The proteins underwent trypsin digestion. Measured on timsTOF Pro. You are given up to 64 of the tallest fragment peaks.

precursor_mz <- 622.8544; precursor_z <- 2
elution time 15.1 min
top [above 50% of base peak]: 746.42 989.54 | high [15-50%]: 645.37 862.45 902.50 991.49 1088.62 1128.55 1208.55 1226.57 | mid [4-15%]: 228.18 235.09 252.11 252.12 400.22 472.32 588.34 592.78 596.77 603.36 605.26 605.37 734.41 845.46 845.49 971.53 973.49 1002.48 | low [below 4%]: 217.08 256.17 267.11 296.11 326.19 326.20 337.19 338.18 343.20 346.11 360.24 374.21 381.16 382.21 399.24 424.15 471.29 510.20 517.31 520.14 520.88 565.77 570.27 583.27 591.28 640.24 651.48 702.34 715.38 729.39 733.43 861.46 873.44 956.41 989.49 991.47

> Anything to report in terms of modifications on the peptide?
Yes, the peptide bears carbamidomethylation on the N-terminus.

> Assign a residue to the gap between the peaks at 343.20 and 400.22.
They sit 57.02 apart, and that matches glycine (G) (residue mass 57.02).

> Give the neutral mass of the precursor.
It is 1243.694 Da, since (m/z − 1.00728) × 2 gives that value.

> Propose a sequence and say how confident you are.
(+57.02)-VVSGVTGATQIR
Probability correct: 0.85
Also possible: none close

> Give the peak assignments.
517.31 y4 | 588.34 y5 | 645.37 y6 | 746.42 y7 | 845.49 y8 | 902.50 y9 | 989.54 y10 | 1088.62 y11 | 343.20 b3 | 400.22 b4 | 399.24 y3-NH3 | 729.39 y7-NH3 | 971.53 y10-H2O | 382.21 b4-H2O

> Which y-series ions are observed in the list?
y4, y5, y6, y7, y8, y9, y10 and y11.

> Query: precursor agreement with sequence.
Theoretical m/z 622.8515; mass error +4.7 ppm.

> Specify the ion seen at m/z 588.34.
It is y5 at m/z 588.34: the last 5 residues (ATQIR), charge 1+.